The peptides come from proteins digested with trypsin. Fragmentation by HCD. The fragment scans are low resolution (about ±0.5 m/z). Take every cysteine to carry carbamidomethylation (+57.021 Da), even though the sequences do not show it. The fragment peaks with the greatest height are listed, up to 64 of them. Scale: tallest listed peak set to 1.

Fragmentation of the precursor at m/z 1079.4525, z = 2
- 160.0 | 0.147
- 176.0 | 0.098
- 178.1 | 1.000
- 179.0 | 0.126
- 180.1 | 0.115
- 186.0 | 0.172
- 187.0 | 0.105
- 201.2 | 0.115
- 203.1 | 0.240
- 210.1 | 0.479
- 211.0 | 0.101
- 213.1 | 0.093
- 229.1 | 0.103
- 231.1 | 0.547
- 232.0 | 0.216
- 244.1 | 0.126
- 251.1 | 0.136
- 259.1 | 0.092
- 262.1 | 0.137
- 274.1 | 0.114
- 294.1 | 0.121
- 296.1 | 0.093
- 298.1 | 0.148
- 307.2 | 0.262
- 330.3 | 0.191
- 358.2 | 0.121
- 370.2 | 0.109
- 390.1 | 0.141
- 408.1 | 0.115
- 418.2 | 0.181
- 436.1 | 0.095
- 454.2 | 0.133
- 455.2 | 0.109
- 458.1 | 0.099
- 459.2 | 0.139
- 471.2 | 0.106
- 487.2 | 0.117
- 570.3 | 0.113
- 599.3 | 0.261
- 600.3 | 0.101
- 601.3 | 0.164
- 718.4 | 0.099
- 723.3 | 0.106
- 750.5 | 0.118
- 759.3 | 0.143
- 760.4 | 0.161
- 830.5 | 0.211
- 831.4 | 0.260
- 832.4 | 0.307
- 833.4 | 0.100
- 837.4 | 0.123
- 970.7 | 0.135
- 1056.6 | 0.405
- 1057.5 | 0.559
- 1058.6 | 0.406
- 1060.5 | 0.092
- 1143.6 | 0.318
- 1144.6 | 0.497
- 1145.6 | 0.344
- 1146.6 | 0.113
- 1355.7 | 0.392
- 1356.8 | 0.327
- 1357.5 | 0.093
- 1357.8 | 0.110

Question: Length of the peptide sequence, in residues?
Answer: 18 residues in total.

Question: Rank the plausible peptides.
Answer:
1. TEVEEENALSPEACYECK: 0.99

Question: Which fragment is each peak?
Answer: a2 (203.1) | b2-H2O (213.1) | b2 (231.1) | y2 (307.2) | b3 (330.3) | y3-H2O (418.2) | y3 (436.1) | b4 (459.2) | b5-H2O (570.3) | y4 (599.3) | y4 13C (600.3) | y5 (759.3) | y6 (830.5) | b7 (831.4) | y8 (1056.6) | y9 (1143.6)

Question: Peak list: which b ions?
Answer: b2, b3, b4 and b7.

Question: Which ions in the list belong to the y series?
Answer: y2, y3, y4, y5, y6, y8 and y9.